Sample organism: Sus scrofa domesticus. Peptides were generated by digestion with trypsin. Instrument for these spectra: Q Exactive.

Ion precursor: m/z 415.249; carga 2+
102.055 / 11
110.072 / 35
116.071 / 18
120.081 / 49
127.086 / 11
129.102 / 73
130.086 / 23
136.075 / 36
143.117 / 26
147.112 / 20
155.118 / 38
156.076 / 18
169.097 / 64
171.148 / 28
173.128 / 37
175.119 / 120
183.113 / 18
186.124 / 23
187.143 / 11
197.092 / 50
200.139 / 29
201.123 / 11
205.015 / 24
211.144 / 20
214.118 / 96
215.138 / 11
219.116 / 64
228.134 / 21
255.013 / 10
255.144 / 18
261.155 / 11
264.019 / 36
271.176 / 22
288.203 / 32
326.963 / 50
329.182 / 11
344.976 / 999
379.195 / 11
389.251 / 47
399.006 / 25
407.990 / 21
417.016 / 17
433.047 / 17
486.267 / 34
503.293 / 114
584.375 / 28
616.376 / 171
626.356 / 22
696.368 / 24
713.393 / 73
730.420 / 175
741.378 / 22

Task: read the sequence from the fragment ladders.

Precursor: m/z 415.249; charge: 2+; neutral mass: 828.483 Da.

y-ion series, C-terminus onward, starting at 19.018 (water plus a proton):
y1 175.119: +156.101 = R
y2 288.203: +113.084 = L/I
y3 389.251: +101.048 = T
y4 503.293: +114.042 = N
y5 616.376: +113.083 = L/I
y6 730.420: +114.044 = N
End of the y ladder to MH+: 99.07 = V

The assignment is VNLNTLR, and calculation gives its mass as 828.482 Da. These steps cannot tell L from I.

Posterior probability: 99%
Fragment assignments: 175.119 is y1, 288.203 is y2, 389.251 is y3, 503.293 is y4, 616.376 is y5, 730.420 is y6, 214.118 is b2, 271.176 is y2-NH3, 486.267 is y4-NH3, 713.393 is y6-NH3, 197.092 is b2-NH3, 186.124 is a2, 329.182 is int. LNT